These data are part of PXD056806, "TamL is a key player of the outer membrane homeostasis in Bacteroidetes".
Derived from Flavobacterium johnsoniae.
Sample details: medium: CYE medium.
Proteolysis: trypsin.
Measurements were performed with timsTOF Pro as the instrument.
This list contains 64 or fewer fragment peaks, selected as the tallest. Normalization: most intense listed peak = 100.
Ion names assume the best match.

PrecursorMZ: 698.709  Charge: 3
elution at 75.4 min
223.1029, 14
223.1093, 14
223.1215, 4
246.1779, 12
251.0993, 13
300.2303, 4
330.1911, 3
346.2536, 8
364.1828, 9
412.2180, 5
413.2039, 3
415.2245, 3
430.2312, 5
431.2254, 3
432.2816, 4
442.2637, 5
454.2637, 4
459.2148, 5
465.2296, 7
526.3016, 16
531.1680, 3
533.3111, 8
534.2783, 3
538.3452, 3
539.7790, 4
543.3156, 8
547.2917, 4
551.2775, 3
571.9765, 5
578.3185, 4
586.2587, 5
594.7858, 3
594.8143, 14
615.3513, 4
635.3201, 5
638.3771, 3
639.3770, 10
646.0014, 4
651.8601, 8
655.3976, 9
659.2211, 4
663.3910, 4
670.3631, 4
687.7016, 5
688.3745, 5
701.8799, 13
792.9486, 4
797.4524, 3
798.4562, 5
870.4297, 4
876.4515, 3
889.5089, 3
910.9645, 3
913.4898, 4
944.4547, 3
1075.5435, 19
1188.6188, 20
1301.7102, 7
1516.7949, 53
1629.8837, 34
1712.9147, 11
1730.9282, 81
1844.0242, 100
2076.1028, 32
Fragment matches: 246.1779 is y_2, 432.2816 is y_4, 797.4524 is y_7, 1075.5435 is y_9, 1188.6188 is y_10, 594.8143 is y_10^2+, 1301.7102 is y_11, 701.8799 is y_12^2+, 1516.7949 is y_13, 1629.8837 is y_14, 1730.9282 is y_15, 1844.0242 is y_16, 251.0993 is b_2, 364.1828 is b_3, 465.2296 is b_4, 578.3185 is b_5, 1712.9147 is y_15-H2O, 913.4898 is y_16-H2O^2+, 223.1093 is a_2, 430.2312 is int TLNT, 442.2637 is int LTLN
Top candidate: SYLTLNTIIYDHDLSVVK (confidence 99%)
Modifications: none | Formula: C96H152N22O30 | Theoretical neutral mass: 2093.1045 Da | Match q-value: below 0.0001 | Measured neutral mass: 2093.105 Da | Order not fixed by the main ion series: S1-Y2, Y10-D11, H12-L14, S15-V16, V17-K18